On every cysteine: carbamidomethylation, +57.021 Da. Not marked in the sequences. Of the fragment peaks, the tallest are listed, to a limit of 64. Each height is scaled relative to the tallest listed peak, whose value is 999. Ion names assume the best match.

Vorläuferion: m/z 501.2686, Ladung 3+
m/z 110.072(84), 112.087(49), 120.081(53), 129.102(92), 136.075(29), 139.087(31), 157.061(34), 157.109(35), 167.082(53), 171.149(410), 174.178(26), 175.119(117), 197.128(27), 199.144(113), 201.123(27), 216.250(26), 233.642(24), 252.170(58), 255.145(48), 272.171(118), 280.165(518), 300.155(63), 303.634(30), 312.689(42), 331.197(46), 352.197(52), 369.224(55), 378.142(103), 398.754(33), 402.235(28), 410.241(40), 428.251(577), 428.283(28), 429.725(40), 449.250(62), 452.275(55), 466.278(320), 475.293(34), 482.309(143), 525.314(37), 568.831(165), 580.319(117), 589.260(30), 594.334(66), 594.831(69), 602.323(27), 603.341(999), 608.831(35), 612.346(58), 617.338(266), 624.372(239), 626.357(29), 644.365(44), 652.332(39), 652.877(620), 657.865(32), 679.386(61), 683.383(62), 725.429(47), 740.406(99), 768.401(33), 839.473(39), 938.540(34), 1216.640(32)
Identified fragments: {"y1 +R": 175.119, "y2 +P": 272.171, "y3 +P": 369.224, "y4 +P": 466.278, "y4^2": 233.642, "y5 +N": 580.319, "y6 +V": 679.386, "y9^2 +TRL": 525.314, "y10^2 +S": 568.831, "y11^2 +S[Phospho]": 652.332, "b2 +VV": 199.144, "y1-H2O": 157.109, "y2-NH3": 255.145, "y3-NH3": 352.197, "y4-NH3": 449.250, "y11-H3PO4^2": 603.341, "y12-H3PO4^2": 652.877, "b6-H3PO4": 612.346, "b7-H3PO4": 725.429, "b9-H3PO4": 938.540, "a2": 171.149, "imm(R-NH3)": 112.087}
Assignment: VVS[Phospho]STRLVNPPPR (confidence 0.95)
PTMs: phosphorylation on S3
Chemical formula: C62H109N20O21P
Precursor mass error: +1.7 ppm
Cleavages seen: 9 of 12
Protein: Poly(A) polymerase alpha (PAPOLA, P51003)
Residues: 615-627
Species: Homo sapiens
Residues whose order the peaks leave open: T5-L7

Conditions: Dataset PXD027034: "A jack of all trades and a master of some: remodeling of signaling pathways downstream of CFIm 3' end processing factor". Taxon: Homo sapiens. Sample conditions: material: cultured cells (cell line). Spectrometer: Q Exactive HF.